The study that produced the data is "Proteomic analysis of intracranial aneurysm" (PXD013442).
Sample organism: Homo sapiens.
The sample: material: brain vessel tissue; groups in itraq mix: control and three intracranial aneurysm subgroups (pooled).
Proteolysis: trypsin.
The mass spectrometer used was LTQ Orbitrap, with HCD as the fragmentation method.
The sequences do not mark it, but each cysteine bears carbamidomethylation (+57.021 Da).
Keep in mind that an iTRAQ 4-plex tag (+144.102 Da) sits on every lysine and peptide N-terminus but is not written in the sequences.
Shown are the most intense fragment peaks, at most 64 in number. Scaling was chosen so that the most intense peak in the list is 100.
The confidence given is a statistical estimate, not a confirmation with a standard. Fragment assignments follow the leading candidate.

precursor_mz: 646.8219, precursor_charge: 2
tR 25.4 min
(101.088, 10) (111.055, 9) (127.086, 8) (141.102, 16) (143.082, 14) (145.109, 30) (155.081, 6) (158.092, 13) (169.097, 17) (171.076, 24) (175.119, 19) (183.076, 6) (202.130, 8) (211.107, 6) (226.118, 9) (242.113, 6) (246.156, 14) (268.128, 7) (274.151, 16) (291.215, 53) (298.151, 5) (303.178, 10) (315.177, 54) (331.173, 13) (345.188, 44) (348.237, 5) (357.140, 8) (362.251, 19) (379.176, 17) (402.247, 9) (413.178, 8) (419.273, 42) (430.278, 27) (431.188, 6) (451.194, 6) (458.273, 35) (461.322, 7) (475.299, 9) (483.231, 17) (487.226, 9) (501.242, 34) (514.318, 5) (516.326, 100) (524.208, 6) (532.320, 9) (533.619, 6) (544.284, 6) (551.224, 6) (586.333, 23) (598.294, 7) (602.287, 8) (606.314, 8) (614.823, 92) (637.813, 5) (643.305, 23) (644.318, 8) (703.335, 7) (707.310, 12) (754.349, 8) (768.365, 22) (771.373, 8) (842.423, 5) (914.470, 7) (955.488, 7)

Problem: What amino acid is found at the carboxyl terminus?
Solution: R = arginine.

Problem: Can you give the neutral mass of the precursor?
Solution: Result 1291.629 Da; calc: (m/z − 1.00728) × 2.

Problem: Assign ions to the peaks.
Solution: 175.12: y_1, 379.18: y_3, 551.22: y_5, 707.31: y_7, 274.15: b_1, 345.19: b_2, 458.27: b_3, 586.33: b_4, 914.47: b_8, 158.09: y_1-NH3, 315.18: y_3-CH4SO, 487.23: y_5-CH4SO, 771.37: y_8-CH4SO, 501.24: y_10-H2O++, 246.16: a_1, 430.28: a_3, 614.82: precursor-CH4SO++, 637.81: precursor-H2O++, 145.11: tag ion

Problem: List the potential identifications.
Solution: EALQGVGDM[Oxidation]GR [99%]